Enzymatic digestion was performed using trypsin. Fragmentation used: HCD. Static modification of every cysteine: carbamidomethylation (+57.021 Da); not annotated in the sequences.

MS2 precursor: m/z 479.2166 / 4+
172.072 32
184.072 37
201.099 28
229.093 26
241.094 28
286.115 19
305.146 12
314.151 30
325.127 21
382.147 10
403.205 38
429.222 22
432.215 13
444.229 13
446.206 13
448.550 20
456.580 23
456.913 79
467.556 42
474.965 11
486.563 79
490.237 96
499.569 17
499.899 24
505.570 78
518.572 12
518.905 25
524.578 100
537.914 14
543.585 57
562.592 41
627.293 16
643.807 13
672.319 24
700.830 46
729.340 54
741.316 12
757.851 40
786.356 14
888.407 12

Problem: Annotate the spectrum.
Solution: y_4+ (403.205) | y_5+ (490.237) | y_6+ (627.293) | y_6++ (314.151) | y_9+ (888.407) | y_14++ (643.807) | y_15++ (672.319) | y_15+++ (448.550) | y_16++ (700.830) | y_16+++ (467.556) | y_17++ (729.340) | y_17+++ (486.563) | y_18++ (757.851) | y_18+++ (505.570) | y_19++ (786.356) | y_19+++ (524.578) | y_20+++ (543.585) | y_21+++ (562.592) | b_3+ (172.072) | b_4+ (229.093) | b_5+ (286.115) | y_6-H2O++ (305.146) | b_6-H2O+ (325.127) | b_7-H2O+ (382.147) | a_4+ (201.099) | precursor-NH3++++ (474.965)

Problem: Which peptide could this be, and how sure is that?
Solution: GGGGGGGGGGGGGR(me)GGGGFHSGGNR
Confidence: near certain

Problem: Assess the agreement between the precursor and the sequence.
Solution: Referenced to the computed m/z of 479.2169, the error is -0.6 ppm.